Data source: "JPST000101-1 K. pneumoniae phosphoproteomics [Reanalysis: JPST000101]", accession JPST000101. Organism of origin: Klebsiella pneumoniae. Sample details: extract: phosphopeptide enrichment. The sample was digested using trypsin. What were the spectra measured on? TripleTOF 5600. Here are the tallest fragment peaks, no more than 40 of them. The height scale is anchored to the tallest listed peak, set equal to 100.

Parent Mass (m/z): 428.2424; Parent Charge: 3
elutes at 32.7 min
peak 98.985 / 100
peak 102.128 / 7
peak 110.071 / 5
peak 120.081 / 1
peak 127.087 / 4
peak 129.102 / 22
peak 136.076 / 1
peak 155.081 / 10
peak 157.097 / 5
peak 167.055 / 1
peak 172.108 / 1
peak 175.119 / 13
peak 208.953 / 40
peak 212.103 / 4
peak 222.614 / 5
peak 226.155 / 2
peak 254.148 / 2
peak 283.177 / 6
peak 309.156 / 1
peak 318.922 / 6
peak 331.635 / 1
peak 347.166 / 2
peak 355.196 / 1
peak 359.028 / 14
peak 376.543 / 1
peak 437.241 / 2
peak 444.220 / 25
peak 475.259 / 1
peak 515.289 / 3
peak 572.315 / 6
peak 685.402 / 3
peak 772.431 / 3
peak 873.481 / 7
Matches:
1) VGPGVTSLKPGDR - 99%
Theoretical neutral mass: 1281.7041 Da | Mass error: +1.0 ppm | Neutral mass: 1281.705 Da | Stretches of unproven order: V1-G2, G4-V5, G11-D12
What each peak is: 444.22 y4, 129.10 a2, 175.12 y1, 873.48 y8, 572.32 y5, 283.18 int KPG, 222.61 y4++, 157.10 b2, 212.10 int GPG, 515.29 y10++, 685.40 y6, 772.43 y7, 437.24 y8++, 254.15 b3, 347.17 y3, 226.16 a3, 355.20 int PGVT